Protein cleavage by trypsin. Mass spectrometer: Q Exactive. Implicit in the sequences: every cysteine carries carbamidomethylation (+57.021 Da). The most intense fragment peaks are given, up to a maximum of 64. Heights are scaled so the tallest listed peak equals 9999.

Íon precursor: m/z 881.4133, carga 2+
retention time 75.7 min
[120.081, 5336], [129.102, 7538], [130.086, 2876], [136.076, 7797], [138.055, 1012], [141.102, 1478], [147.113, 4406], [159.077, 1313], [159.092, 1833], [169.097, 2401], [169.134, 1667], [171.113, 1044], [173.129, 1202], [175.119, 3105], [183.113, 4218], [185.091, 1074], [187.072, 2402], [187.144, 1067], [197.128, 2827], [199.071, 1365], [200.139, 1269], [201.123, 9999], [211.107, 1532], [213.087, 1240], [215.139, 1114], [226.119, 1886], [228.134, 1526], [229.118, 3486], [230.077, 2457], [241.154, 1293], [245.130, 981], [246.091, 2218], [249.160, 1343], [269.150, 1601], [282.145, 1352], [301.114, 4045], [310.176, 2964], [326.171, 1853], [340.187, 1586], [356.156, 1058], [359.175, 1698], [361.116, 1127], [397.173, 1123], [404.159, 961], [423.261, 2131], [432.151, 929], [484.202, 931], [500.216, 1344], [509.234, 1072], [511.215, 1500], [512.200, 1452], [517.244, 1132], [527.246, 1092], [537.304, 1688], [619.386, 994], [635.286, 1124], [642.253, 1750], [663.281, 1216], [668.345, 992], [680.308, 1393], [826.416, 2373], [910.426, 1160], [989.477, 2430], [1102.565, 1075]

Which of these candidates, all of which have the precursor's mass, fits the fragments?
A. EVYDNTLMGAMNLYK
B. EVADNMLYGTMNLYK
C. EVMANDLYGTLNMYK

EVADNMLYGTMNLYK, listed as B. In terms of matched b and y ions, the counts are 6 for A, 9 for B and 7 for C.

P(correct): 0.99
Interpreted peaks:
* 147.113 = y1
* 310.176 = y2
* 423.261 = y3
* 537.304 = y4
* 668.345 = y5
* 826.416 = y7
* 989.477 = y8
* 1102.565 = y9
* 229.118 = b2
* 129.102 = y1-H2O
* 130.086 = y1-NH3
* 211.107 = b2-H2O
* 282.145 = b3-H2O
* 397.173 = b4-H2O
* 511.215 = b5-H2O
* 512.200 = b5-NH3
* 642.253 = b6-H2O
* 201.123 = a2
* 301.114 = int. ADN
* 359.175 = int. NML
* 361.116 = int. DNM
* 404.159 = int. GTMN
* 136.076 = Imm-Y